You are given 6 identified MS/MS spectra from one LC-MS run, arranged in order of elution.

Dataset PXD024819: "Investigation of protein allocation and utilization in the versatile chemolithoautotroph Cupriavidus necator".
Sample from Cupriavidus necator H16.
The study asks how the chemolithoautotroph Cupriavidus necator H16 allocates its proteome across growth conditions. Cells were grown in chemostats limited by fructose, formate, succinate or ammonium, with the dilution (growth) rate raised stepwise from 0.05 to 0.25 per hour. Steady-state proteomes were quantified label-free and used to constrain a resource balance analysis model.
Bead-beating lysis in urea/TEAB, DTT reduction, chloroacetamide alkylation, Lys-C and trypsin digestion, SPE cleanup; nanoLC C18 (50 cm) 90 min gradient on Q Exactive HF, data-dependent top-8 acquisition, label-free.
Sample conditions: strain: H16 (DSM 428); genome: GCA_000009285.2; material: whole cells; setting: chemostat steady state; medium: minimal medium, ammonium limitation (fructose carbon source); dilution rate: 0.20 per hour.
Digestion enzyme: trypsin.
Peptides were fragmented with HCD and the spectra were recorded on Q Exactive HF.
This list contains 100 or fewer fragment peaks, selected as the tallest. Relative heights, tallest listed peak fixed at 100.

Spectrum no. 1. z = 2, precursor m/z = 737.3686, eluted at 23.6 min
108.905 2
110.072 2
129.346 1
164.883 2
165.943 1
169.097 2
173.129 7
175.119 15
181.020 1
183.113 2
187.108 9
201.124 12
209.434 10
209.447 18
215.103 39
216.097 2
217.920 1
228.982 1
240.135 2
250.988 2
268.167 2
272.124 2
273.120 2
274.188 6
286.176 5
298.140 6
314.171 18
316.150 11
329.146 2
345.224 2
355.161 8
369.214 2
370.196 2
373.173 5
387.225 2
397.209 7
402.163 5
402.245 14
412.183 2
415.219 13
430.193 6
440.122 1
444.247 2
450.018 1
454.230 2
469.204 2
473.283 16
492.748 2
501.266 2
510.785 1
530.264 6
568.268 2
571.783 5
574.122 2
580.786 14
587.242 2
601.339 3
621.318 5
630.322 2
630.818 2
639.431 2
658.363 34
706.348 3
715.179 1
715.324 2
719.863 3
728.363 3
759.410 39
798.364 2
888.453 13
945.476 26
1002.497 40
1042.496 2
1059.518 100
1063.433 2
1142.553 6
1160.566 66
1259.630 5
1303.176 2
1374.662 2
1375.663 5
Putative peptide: VN[+0.9840]VTGGGETGQAGAVR
Confidence: 99%
Competing matches: n/a
Monoisotopic mass: 1472.7219 Da; Neutral mass: 1472.723 Da
Peaks accounted for: internal VT-CO = 173.129 | y1 = 175.119 | internal VT-H2O = 183.113 | a2 = 187.108 | internal VT = 201.124 | b2 = 215.103 | internal TGG = 216.097 | internal TGGG = 273.120 | y2 = 274.188 | a3 = 286.176 | internal N[+0.9840]VT-H2O = 298.140 | b3 = 314.171 | internal N[+0.9840]VT = 316.150 | y3 = 345.224 | internal N[+0.9840]VTG = 373.173 | a4 = 387.225 | b4-H2O = 397.209 | y4 = 402.245 | b4 = 415.219 | b5-H2O = 454.230 | y5 = 473.283 | y11-H2O^2 = 492.748 | y12^2 = 530.264 | b7-H2O = 568.268 | y13-H2O^2 = 571.783 | y13^2 = 580.786 | y6 = 601.339 | y14-H2O^2 = 621.318 | y14^2 = 630.322 | y14^2 M+1 = 630.818 | y7 = 658.363 | b8 = 715.324 | precursor-H2O^2 = 728.363 | y8 = 759.410 | b9-H2O = 798.364 | y9 = 888.453 | y10 = 945.476 | y11 = 1002.497 | y12-NH3 = 1042.496 | y12 = 1059.518 | y13-H2O = 1142.553 | y13 = 1160.566 | y14 = 1259.630 | y15 = 1374.662

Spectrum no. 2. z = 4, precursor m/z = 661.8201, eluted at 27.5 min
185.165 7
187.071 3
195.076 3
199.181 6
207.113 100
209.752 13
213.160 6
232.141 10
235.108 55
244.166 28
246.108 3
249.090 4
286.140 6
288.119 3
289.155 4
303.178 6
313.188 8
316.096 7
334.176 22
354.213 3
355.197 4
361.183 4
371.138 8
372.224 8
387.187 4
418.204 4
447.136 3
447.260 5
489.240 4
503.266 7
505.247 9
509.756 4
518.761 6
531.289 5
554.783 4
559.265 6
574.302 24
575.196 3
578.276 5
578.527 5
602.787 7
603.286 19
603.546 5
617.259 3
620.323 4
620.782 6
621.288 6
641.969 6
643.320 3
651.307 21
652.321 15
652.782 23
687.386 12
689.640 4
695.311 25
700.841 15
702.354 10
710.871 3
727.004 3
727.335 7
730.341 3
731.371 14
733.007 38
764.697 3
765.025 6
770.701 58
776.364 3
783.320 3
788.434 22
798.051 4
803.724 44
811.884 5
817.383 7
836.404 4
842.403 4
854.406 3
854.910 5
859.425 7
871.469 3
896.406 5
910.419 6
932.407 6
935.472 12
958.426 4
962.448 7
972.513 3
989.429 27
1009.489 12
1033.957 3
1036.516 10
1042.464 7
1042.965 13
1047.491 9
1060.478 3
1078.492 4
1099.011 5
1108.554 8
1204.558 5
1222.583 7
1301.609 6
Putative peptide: SFVLIC[+57.0215]HDRDVPSKGDDVNQEGR at M+1
Confidence: 99%
Competing matches: n/a
Monoisotopic mass: 2642.2507 Da; Neutral mass: 2643.251 Da (M+1 peak)
Peaks accounted for: internal VL-CO = 185.165 | internal EG = 187.071 | a2 = 207.113 | internal VL = 213.160 | y2 = 232.141 | b2 = 235.108 | internal PSK = 313.188 | b3 = 334.176 | y3 = 361.183 | b4 = 447.260 | y4 = 489.240 | y10^2 = 559.265 | y20^4 = 578.276 | y20^4 M+1 = 578.527 | y11^2 = 602.787 | y5 = 603.286 | y17^3 = 641.969 | y12^2 = 651.307 | y18^3 = 695.311 | y13^2 = 700.841 | y6 = 702.354 | y19^3 = 733.007 | y20^3 = 770.701 | y21^3 = 803.724 | y7 = 817.383 | y15^2 = 836.404 | y8 = 932.407 | y17^2 = 962.448 | y9 = 989.429 | y18-NH3^2 = 1033.957 | y18^2 = 1042.464 | y18^2 M+1 = 1042.965 | y19^2 = 1099.011 | y11 = 1204.558 | y12 = 1301.609

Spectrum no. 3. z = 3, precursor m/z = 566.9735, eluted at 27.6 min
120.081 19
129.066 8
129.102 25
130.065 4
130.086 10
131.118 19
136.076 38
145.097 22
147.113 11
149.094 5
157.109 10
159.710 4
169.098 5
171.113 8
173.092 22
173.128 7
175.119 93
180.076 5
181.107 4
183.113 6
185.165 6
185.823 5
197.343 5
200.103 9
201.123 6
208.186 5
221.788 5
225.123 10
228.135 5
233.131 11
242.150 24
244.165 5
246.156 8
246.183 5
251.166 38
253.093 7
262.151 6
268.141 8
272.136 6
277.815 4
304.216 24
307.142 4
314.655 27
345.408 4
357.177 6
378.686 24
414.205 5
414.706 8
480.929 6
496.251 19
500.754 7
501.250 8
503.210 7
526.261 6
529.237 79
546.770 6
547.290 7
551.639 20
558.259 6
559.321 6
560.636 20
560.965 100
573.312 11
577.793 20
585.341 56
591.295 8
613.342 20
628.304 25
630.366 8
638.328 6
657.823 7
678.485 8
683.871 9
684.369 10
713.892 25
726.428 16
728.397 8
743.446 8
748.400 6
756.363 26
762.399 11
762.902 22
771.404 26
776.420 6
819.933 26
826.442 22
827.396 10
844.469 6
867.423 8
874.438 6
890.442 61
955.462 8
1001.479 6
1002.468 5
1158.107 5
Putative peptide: RDAADVQAQLEAVRR at M+1
Confidence: 99%
Competing matches: n/a
Monoisotopic mass: 1696.8969 Da; Neutral mass: 1697.899 Da (M+1 peak)
Peaks accounted for: y1-H2O = 157.109 | internal AV = 171.113 | y1 = 175.119 | internal QA = 200.103 | internal VQ = 228.135 | internal QL = 242.150 | y4^2 = 251.166 | b2 = 272.136 | b6^2 = 314.655 | internal AADV = 357.177 | b7^2 = 378.686 | b4 = 414.205 | b10-NH3^2 = 526.261 | b5 = 529.237 | precursor-H2O^3 = 560.636 | precursor-NH3^3 = 560.965 | y10^2 = 585.341 | y5-NH3 = 613.342 | b6 = 628.304 | y5 = 630.366 | y13^2 = 713.892 | y6-NH3 = 726.428 | y6 = 743.446 | b7 = 756.363 | b14^2 = 762.399 | b14^2 M+1 = 762.902 | y14^2 = 771.404 | b8 = 827.396 | b9 = 955.462

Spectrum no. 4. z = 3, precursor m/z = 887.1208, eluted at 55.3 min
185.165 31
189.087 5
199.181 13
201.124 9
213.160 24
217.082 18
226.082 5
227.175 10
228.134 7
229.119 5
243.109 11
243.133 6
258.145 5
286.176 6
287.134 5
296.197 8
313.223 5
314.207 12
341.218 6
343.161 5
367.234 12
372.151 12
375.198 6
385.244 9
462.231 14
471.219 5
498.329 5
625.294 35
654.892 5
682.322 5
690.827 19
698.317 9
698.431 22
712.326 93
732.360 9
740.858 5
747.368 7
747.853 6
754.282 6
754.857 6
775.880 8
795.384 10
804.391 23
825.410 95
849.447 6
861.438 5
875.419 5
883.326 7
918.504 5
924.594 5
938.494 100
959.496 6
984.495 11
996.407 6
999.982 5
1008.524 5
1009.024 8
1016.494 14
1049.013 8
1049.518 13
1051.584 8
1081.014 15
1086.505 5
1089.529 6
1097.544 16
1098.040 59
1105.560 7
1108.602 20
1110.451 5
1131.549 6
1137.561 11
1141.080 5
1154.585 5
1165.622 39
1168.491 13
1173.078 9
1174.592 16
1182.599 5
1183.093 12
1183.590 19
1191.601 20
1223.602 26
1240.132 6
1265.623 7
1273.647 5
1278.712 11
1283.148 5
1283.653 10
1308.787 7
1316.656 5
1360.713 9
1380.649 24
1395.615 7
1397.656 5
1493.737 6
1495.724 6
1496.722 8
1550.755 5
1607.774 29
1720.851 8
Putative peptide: LVTALEGM[+15.9949]RDYDLGGILISYSAER at M+1
Confidence: 99%
Competing matches: n/a
Monoisotopic mass: 2657.3371 Da; Neutral mass: 2658.341 Da (M+1 peak)
Peaks accounted for: a2 = 185.165 | internal IL-CO = 199.181 | internal VT = 201.124 | b2 = 213.160 | internal IL = 227.175 | internal LGG = 228.134 | internal DL = 229.119 | internal LE = 243.133 | internal TAL = 286.176 | y2-NH3 = 287.134 | b3-H2O = 296.197 | b3 = 314.207 | internal LGGI = 341.218 | internal DLGG = 343.161 | b4-H2O = 367.234 | y3 = 375.198 | b4 = 385.244 | y4 = 462.231 | b5 = 498.329 | y5 = 625.294 | b12^2 = 690.827 | y6 = 712.326 | b13^2 = 747.368 | b14^2 = 775.880 | b15-H2O^2 = 795.384 | b15^2 = 804.391 | y7 = 825.410 | y8 = 938.494 | y18-CH4SO^2 = 984.495 | b19-H2O^2 = 1008.524 | b19-NH3^2 = 1009.024 | y18^2 = 1016.494 | y19-CH4SO^2 = 1049.013 | y19-CH4SO^2 M+1 = 1049.518 | y9 = 1051.584 | y19^2 = 1081.014 | y20-CH4SO^2 = 1105.560 | y10 = 1108.602 | y20^2 = 1137.561 | y21-CH4SO^2 = 1141.080 | y11 = 1165.622 | y21^2 = 1173.078 | y22-CH4SO^2 = 1191.601 | y22^2 = 1223.602 | b11 = 1265.623 | y12 = 1278.712 | b12-CH4SO = 1316.656 | b12 = 1380.649 | b13 = 1493.737 | b14 = 1550.755 | b15 = 1607.774 | b16 = 1720.851

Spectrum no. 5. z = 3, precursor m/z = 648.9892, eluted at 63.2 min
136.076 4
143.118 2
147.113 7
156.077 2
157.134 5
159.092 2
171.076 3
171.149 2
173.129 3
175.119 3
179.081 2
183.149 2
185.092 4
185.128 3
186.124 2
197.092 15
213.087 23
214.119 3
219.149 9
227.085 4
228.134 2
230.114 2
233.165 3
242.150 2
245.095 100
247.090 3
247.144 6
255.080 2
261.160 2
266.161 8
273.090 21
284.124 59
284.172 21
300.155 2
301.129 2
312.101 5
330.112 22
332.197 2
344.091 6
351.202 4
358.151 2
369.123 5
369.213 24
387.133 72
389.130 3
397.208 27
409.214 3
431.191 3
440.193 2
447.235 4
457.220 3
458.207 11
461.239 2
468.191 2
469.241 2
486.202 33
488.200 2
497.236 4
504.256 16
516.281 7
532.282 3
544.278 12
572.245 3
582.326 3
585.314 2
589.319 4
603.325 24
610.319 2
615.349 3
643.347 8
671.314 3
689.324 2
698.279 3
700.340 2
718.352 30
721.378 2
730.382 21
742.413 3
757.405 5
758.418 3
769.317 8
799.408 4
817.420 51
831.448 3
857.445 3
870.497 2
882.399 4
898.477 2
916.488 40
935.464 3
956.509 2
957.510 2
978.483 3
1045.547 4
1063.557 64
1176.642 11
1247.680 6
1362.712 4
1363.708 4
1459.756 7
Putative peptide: [+26.0157]-DMGGVPDAIFVVDVGYHK
Confidence: 85%
Competing matches: something unlisted (15%)
Monoisotopic mass: 1943.9451 Da; Neutral mass: 1943.946 Da
Peaks accounted for: immonium Y = 136.076 | y1 = 147.113 | internal AI-CO = 157.134 | internal PD-CO = 185.092 | internal AI = 185.128 | internal PD = 213.087 | internal GGV = 214.119 | internal FV-CO = 219.149 | internal IF-CO = 233.165 | a2 = 245.095 | internal FV = 247.144 | b2-H2O = 255.080 | internal IF = 261.160 | y2-H2O = 266.161 | b2 = 273.090 | internal PDA = 284.124 | y2 = 284.172 | internal DAI = 300.155 | internal YH = 301.129 | b3-H2O = 312.101 | b3 = 330.112 | internal AIF = 332.197 | internal GYH = 358.151 | b4-H2O = 369.123 | b4 = 387.133 | internal PDAI = 397.208 | y7^2 = 409.214 | y3 = 447.235 | internal VGYH = 457.220 | a5 = 458.207 | internal FVVD = 461.239 | b5-H2O = 468.191 | b5 = 486.202 | y4 = 504.256 | y9^2 = 532.282 | internal PDAIF = 544.278 | y5 = 603.325 | internal PDAIFV = 643.347 | b7 = 698.279 | y6-H2O = 700.340 | y6 = 718.352 | y13-H2O^2 = 721.378 | y13^2 = 730.382 | b8 = 769.317 | y7-H2O = 799.408 | y7 = 817.420 | b9 = 882.399 | y8-H2O = 898.477 | y8 = 916.488 | y9-H2O = 1045.547 | y9 = 1063.557 | y10 = 1176.642 | y11 = 1247.680 | y12 = 1362.712 | y12 M+1 = 1363.708 | y13 = 1459.756

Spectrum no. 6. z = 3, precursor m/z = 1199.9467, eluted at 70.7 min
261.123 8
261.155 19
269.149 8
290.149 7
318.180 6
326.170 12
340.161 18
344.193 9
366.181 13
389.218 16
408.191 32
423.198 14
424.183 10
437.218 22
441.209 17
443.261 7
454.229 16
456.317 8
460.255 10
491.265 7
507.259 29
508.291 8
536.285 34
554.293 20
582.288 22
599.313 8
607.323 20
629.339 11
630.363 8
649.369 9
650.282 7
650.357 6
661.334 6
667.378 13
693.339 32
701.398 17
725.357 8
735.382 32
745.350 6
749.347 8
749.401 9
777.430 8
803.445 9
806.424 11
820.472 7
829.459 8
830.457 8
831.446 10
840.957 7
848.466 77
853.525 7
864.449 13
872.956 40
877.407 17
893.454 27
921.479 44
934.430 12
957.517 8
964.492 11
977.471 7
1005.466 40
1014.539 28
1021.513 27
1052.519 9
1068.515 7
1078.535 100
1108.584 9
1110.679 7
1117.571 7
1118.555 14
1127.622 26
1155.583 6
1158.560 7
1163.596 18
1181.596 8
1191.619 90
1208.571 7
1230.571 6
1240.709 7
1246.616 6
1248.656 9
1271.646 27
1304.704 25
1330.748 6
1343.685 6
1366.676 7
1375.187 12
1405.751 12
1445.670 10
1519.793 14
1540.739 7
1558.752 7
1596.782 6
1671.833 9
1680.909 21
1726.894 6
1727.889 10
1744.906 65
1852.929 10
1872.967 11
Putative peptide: FAFAVAQLPYYPEVQGAPQNTIIGGASLWVM[+15.9949]GGK at M+1
Confidence: 99%
Competing matches: n/a
Monoisotopic mass: 3595.8174 Da; Neutral mass: 3596.818 Da (M+1 peak)
Peaks accounted for: internal PY = 261.123 | y3 = 261.155 | internal AFA = 290.149 | internal FAV = 318.180 | internal PEV = 326.170 | internal PQN = 340.161 | y4-CH4SO = 344.193 | b3 = 366.181 | internal AFAV = 389.218 | y4 = 408.191 | internal PYY = 424.183 | b4 = 437.218 | internal PQNT = 441.209 | y5-CH4SO = 443.261 | internal PEVQ = 454.229 | y5 = 507.259 | a5 = 508.291 | b5 = 536.285 | internal PQNTI = 554.293 | internal PEVQGA = 582.288 | b6 = 607.323 | y6-CH4SO = 629.339 | internal PYYPE = 650.282 | internal PQNTII = 667.378 | y6 = 693.339 | b7 = 735.382 | internal PYYPEV = 749.347 | y7 = 806.424 | a8 = 820.472 | y8-CH4SO = 829.459 | b8-H2O = 830.457 | b8-NH3 = 831.446 | y17-CH4SO^2 = 840.957 | b8 = 848.466 | y17-NH3^2 = 864.449 | y17^2 = 872.956 | y8 = 893.454 | y10-CH4SO = 957.517 | y9 = 964.492 | y11-CH4SO = 1014.539 | y10 = 1021.513 | y11 = 1078.535 | b10 = 1108.584 | y12-CH4SO = 1127.622 | y23^2 = 1163.596 | y12 = 1191.619 | y13-CH4SO = 1240.709 | b11 = 1271.646 | y13 = 1304.704 | y26-NH3^2 = 1366.676 | y26^2 = 1375.187 | y14 = 1405.751 | y15 = 1519.793 | y17-CH4SO = 1680.909 | y17-H2O = 1726.894 | y17-NH3 = 1727.889 | y17 = 1744.906 | b17 = 1852.929 | y19 = 1872.967